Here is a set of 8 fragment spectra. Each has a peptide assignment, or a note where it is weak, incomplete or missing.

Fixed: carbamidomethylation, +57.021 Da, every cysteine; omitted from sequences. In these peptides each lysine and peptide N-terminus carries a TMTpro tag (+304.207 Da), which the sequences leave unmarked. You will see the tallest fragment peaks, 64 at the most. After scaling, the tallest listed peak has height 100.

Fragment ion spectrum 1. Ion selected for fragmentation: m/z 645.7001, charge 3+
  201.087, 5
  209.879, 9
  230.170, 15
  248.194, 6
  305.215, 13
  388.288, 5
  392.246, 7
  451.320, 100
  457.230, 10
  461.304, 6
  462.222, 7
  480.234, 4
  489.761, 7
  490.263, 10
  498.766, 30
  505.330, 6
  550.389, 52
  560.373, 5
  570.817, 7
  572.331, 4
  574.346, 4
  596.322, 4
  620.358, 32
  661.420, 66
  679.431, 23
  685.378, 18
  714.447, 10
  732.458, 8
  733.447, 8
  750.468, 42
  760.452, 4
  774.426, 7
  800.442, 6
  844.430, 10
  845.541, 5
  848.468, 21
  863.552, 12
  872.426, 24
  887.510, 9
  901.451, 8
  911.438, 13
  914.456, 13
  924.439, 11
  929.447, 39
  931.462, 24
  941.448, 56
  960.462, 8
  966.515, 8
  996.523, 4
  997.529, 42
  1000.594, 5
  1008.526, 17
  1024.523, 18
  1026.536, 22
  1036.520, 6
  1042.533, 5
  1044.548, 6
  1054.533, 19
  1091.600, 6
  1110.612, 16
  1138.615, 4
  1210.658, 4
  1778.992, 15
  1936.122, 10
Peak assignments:
| m/z | ion |
|---|---|
| 451.32 | y1 |
| 550.39 | y2 |
| 620.36 | b3 |
| 848.47 | b5 |
| 685.38 | y3-H2O |
| 305.22 | tag ion |
| 457.23 | int(LDLD) |
| 887.51 | y5 |
| 733.45 | b4 |
| 392.25 | b1 |
| 774.43 | y4 |
| 505.33 | b2 |
| 1000.59 | y6 |
Proposed peptide: SLDLDSIIAEVK + an aluminium ion in place of three protons (+23.958 Da) (site open)
Estimated confidence: 0.90

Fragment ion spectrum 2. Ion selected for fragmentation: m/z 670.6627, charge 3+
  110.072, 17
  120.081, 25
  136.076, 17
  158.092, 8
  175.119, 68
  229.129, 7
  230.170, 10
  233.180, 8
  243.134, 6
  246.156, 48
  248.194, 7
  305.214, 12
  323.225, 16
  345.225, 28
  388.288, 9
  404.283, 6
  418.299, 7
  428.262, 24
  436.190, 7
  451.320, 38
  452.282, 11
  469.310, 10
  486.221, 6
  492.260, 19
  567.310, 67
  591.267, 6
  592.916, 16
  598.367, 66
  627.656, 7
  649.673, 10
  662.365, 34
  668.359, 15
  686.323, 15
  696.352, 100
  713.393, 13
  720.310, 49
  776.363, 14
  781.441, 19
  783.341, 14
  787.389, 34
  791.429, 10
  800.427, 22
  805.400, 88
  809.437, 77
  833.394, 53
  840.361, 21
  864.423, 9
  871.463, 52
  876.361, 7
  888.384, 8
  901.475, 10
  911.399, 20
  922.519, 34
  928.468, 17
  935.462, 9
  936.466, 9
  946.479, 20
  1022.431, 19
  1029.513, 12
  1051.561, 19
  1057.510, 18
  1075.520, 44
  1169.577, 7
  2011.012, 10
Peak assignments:
| m/z | ion |
|---|---|
| 805.40 | a4 |
| 175.12 | y1 |
| 598.37 | y6-CH4SO |
| 833.39 | b4 |
| 871.46 | y9-CH4SO |
| 720.31 | b3 |
| 246.16 | y2 |
| 1075.52 | b6 |
| 662.37 | y6 |
| 345.23 | y3 |
| 120.08 | F immonium |
| 428.26 | y4-CH4SO |
| 800.43 | y8-CH4SO |
| 946.48 | b5 |
| 492.26 | y4 |
| 1057.51 | b6-H2O |
| 928.47 | b5-H2O |
| 713.39 | y7-CH4SO |
| 305.21 | tag ion |
| 452.28 | b1 |
| 936.47 | y9 M+1 |
| 935.46 | y9 |
| 864.42 | y8 |
| 158.09 | y1-NH3 |
| 229.13 | y2-NH3 |
| 591.27 | b2 |
Proposed peptide: FDEILEASDGIM(+15.99)VAR and an aluminium ion in place of three protons (+23.958 Da), position not fixed by the fragments
Estimated confidence: 0.90

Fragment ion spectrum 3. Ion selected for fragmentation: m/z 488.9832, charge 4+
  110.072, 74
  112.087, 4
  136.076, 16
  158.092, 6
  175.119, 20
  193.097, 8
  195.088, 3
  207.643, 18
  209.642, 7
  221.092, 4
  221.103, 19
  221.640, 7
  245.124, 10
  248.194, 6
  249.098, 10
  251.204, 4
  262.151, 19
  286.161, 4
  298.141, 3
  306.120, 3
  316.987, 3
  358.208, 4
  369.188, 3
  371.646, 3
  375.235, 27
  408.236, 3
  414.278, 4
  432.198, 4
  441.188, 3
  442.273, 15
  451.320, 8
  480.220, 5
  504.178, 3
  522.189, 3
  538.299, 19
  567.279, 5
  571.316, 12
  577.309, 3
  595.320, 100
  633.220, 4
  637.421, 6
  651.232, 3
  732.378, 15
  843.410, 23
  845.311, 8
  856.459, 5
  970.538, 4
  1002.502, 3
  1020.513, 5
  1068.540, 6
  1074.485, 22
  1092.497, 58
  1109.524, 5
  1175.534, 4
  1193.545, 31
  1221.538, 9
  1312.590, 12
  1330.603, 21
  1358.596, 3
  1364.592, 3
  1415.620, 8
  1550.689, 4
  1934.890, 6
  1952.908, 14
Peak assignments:
| m/z | ion |
|---|---|
| 595.32 | y5 |
| 110.07 | H immonium |
| 1092.50 | b6 |
| 1193.55 | a7 |
| 375.24 | y3 |
| 843.41 | y7-H2O |
| 1074.49 | b6-H2O |
| 1330.60 | a8 |
| 175.12 | y1 |
| 538.30 | y4 |
| 262.15 | y2 |
| 136.08 | Y immonium |
| 732.38 | y6 |
| 442.27 | b1 |
| 1952.91 | precursor |
| 571.32 | b2 |
| 245.12 | y2-NH3 |
| 1221.54 | b7 |
| 193.10 | int(GY-CO) |
| 1415.62 | b9 |
| 221.64 | b1^2 |
| 158.09 | y1-NH3 |
| 856.46 | b4 |
| 286.16 | b2^2 |
| 221.09 | int(GY) |
| 414.28 | a1 |
| 112.09 | R-NH3 immonium |
| 358.21 | y3-NH3 |
| 522.19 | int(ERPD(+23.96)) |
| 195.09 | int(HG) |
| 577.31 | y5-H2O |
| 1364.59 | y11-H2O |
| 1358.60 | b8 |
Proposed peptide: HEERPDEHGYISR and an aluminium ion in place of three protons (+23.958 Da), position not fixed by the fragments
Estimated confidence: 0.90

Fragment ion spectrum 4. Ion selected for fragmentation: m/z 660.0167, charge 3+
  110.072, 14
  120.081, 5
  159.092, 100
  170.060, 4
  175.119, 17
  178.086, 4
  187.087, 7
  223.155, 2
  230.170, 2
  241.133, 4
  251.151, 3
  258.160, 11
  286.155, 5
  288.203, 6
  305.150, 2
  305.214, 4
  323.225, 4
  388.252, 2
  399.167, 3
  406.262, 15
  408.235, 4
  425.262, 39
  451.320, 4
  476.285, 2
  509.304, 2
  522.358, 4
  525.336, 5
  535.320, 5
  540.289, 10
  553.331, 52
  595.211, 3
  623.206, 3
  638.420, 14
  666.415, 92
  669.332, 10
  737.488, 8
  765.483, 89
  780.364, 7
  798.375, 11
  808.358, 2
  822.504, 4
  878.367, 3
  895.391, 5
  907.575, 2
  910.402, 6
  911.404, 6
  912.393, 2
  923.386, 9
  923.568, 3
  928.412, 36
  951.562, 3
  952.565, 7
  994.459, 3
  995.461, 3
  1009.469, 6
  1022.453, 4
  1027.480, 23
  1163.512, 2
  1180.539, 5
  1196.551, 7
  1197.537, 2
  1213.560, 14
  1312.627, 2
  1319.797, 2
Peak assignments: -
Proposed peptide: unknown

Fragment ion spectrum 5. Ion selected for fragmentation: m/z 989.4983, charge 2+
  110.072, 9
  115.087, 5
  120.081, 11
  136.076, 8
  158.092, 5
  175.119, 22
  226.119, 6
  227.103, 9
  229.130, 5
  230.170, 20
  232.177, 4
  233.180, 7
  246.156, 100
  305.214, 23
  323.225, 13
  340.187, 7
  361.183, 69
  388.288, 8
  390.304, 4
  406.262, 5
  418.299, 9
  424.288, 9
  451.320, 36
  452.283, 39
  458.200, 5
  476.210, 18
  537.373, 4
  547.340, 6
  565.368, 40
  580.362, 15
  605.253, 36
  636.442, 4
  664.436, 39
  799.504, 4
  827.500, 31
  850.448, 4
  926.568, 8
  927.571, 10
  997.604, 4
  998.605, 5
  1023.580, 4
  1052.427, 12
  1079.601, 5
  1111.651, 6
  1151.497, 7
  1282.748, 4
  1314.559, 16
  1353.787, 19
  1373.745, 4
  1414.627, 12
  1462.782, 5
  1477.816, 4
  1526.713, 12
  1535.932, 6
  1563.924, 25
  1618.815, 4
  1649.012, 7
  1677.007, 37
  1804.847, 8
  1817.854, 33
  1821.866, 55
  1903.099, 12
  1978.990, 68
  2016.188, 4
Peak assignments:
| m/z | ion |
|---|---|
| 246.16 | y2 |
| 361.18 | y3 |
| 565.37 | b2 |
| 452.28 | b1 |
| 664.44 | b3 |
| 605.25 | y5 |
| 827.50 | b4 |
| 305.21 | tag ion |
| 175.12 | y1 |
| 476.21 | y4 |
| 1314.56 | y11 |
| 1526.71 | y13 |
| 1052.43 | y9 |
| 120.08 | F immonium |
| 424.29 | a1 |
| 926.57 | b5 |
| 136.08 | Y immonium |
| 1151.50 | y10 |
| 1111.65 | b7 |
| 158.09 | y1-NH3 |
| 229.13 | y2-NH3 |
| 998.61 | b6 M+1 |
| 458.20 | y4-H2O |
| 1373.75 | b9 |
| 636.44 | a3 |
| 997.60 | b6 |
| 537.37 | a2 |
| 799.50 | a4 |
Proposed peptide: FLVYVANFDEN(+0.98)DAR
Estimated confidence: 0.99

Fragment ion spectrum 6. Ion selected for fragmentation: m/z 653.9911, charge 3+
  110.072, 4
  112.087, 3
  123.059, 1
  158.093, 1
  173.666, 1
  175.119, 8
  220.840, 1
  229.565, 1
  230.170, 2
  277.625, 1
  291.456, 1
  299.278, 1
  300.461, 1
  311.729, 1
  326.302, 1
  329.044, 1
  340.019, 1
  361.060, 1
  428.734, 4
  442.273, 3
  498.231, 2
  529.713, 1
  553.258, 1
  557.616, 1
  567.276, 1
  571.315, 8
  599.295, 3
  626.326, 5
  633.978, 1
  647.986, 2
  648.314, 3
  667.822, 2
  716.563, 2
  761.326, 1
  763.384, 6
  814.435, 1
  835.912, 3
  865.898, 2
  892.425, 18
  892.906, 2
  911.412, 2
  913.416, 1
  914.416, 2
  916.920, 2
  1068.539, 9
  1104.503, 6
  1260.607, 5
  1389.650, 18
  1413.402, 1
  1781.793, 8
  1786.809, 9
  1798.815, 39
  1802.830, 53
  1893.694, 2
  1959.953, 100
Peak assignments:
| m/z | ion |
|---|---|
| 1959.95 | precursor |
| 1389.65 | y11 |
| 571.32 | b2 |
| 175.12 | y1 |
| 1104.50 | y9 |
| 1260.61 | y10 |
| 428.73 | b4^2 |
| 110.07 | H immonium |
| 442.27 | b1 |
| 648.31 | precursor-NH3^3 |
| 112.09 | R-NH3 immonium |
| 647.99 | precursor-H2O^3 |
| 158.09 | y1-NH3 |
Proposed peptide: HEERQDEH(+15.99)GFISR
Estimated confidence: 0.35

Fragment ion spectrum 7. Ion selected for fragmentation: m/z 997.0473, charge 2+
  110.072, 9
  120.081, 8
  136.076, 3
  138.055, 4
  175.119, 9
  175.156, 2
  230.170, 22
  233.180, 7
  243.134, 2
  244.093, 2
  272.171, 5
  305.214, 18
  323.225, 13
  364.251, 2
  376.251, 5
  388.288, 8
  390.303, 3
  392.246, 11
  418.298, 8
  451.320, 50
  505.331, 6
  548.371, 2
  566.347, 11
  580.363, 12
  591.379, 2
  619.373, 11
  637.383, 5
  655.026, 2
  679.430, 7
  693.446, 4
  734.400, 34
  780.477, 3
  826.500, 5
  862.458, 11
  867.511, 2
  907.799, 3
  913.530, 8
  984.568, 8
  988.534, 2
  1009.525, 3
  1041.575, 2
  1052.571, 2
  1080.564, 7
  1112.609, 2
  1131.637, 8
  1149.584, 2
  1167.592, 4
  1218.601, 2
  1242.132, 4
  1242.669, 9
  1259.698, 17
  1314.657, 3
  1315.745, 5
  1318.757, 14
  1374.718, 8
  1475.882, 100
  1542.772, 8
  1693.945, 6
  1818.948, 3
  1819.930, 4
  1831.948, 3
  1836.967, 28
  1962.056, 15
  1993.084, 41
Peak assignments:
| m/z | ion |
|---|---|
| 451.32 | y1 |
| 1993.08 | precursor |
| 734.40 | b4 |
| 305.21 | tag ion |
| 1259.70 | y8 |
| 862.46 | b5 |
| 392.25 | b1 |
| 619.37 | b3 |
| 566.35 | y2 |
| 1242.67 | y8-NH3 |
| 1131.64 | y7 |
| 913.53 | y5 |
| 984.57 | y6 |
| 1542.77 | b11 |
| 1374.72 | y9 |
| 120.08 | F immonium |
| 679.43 | y3 |
| 1080.56 | b7 |
| 505.33 | b2 |
| 826.50 | y4 |
| 1167.59 | b8 |
| 1009.53 | b6 |
| 1314.66 | b9 |
| 988.53 | precursor-NH3^2 |
| 364.25 | a1 |
| 591.38 | a3 |
| 1149.58 | b8-H2O |
| 1052.57 | a7 |
Proposed peptide: SLNN(+0.98)QFASFIDK
Estimated confidence: 0.99

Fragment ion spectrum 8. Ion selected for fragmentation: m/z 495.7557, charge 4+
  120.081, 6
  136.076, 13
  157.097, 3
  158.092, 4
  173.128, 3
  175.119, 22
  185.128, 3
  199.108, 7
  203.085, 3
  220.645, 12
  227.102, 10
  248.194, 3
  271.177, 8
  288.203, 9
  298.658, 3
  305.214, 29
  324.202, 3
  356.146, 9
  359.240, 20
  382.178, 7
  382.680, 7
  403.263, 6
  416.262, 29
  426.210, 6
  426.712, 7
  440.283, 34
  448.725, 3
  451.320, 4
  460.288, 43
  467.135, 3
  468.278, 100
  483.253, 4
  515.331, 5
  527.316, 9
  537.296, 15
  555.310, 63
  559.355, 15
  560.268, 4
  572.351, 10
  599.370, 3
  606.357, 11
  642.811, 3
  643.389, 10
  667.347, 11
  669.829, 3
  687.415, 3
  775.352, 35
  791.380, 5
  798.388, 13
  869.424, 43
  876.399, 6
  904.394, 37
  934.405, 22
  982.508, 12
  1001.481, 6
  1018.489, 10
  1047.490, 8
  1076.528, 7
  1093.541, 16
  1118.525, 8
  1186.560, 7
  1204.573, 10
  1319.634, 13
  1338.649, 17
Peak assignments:
| m/z | ion |
|---|---|
| 468.28 | b1 |
| 555.31 | b2 |
| 460.29 | y4 |
| 440.28 | a1 |
| 305.21 | tag ion |
| 175.12 | y1 |
| 934.41 | b5 |
| 359.24 | y3 |
| 559.36 | y5 |
| 537.30 | b2-H2O |
| 136.08 | Y immonium |
| 527.32 | a2 |
| 288.20 | y2 |
| 1047.49 | b6 |
| 271.18 | y2-NH3 |
| 1118.53 | b7 |
| 158.09 | y1-NH3 |
| 203.09 | int(AM) |
| 185.13 | int(IA) |
| 467.14 | int(SPE(+23.96)E) |
Proposed peptide: YSPEEIAMATVTALR, carrying an aluminium ion in place of three protons (+23.958 Da) at an undetermined site
Estimated confidence: 0.90

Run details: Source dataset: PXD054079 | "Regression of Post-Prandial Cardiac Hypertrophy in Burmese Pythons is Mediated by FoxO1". Origin (species): Python bivittatus. Proteolytic enzyme: trypsin. Mass spectrometer used: Q Exactive HF-X. Note that fragments of known charge are reported as if singly charged.